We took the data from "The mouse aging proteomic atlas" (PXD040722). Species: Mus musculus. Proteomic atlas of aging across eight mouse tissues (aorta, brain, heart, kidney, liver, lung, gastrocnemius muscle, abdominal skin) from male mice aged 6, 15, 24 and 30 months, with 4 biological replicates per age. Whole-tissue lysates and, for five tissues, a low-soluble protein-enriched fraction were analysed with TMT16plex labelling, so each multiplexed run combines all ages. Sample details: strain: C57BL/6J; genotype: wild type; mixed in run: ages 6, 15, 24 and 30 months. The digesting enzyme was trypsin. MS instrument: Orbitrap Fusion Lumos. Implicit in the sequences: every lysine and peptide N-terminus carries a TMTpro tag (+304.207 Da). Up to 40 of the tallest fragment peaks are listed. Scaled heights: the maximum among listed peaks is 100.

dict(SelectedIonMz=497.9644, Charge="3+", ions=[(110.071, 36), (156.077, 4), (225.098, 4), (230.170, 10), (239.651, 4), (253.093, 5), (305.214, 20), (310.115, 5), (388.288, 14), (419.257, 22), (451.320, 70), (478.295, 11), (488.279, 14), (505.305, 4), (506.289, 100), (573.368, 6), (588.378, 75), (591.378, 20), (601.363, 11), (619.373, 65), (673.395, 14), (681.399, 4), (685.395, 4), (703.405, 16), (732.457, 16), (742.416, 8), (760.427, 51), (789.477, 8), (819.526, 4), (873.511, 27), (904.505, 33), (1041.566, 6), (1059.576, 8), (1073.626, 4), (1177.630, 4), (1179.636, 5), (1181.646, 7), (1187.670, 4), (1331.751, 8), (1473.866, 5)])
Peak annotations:
451.320: y1 +K
588.378: y2 +H
703.405: y3 +D
760.427: y4 +G
873.511: y5 +I
1073.626: y7 +SI
419.257: b1 +N
506.289: b2 +S
619.373: b3 +I
732.457: b4 +I
789.477: b5 +G
904.505: b6 +D
1041.566: b7 +H
685.395: y3-18
742.416: y4-18
488.279: b2-18
601.363: b3-18
478.295: a2
591.378: a3
225.098: internal-DH-28
253.093: internal-DH
310.115: internal-GDH
110.071: imm H
305.214: cleaved tag
Peptide: NSIIGDHK
P(correct): 99%
Elemental formula: C53[13C]14H112N14[15N]4O19
Monoisotopic mass: 1490.8702 Da
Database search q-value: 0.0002
Protein match: Meprin A subunit beta (Mep1b, Q61847)
Organism: Mus musculus
Precursor neutral mass: 1490.871 Da
Order not shown by the fragments: none